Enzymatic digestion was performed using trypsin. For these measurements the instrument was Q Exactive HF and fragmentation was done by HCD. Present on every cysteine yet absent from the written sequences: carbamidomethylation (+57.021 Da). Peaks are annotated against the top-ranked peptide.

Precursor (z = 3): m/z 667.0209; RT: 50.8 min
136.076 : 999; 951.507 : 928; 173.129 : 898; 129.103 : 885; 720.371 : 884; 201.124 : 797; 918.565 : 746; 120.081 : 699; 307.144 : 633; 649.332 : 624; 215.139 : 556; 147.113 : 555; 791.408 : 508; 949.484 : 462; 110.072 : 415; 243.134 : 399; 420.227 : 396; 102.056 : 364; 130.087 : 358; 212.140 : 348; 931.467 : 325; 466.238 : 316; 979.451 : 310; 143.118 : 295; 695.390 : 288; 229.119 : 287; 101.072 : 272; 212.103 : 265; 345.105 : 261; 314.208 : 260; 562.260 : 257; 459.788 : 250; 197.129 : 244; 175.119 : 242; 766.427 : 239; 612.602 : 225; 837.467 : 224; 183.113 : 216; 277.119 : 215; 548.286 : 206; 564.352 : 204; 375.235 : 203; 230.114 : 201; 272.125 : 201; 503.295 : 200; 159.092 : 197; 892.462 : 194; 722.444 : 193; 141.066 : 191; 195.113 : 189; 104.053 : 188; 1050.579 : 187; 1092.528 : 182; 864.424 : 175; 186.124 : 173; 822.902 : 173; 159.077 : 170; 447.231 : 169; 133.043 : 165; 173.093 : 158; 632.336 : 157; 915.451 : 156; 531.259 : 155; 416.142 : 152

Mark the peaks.
101.072 immonium Q, 104.053 immonium M, 110.072 immonium H, 129.103 y1-H2O, 130.087 y1-NH3, 133.043 immonium C(cam), 141.066 GT-H2O internal, 147.113 y1, 159.077 GT internal, 173.093 TA internal, 173.129 a2, 183.113 b2-H2O, 201.124 b2, 212.103 TQ-H2O internal, 230.114 TQ internal, 307.144 y2, 314.208 b3, 420.227 y3, 466.238 y9-H2O++, 531.259 y4-NH3, 548.286 y4, 564.352 b5, 649.332 y5, 695.390 b6, 720.371 y6, 766.427 b7, 791.408 y7, 837.467 b8, 892.462 y8, 931.467 y9-H2O, 949.484 y9, 951.507 b10, 1050.579 b11

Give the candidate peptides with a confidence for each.
SILIHMAAGGVGTAATQLCK
Confidence in the match: 0.99

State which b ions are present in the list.
b2, b3, b5, b6, b7, b8, b10 and b11.

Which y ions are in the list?
y1, y2, y3, y4, y5, y6, y7, y8 and y9.

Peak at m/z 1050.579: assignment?
m/z 1050.579: b11, the first 11 residues (SILIHMAAGGV), charge 1+.

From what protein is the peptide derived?
Synaptic vesicle membrane protein VAT-1 homolog (LOC116295166, A0A6P8I1L8, Actinia tenebrosa), residues 181 to 200.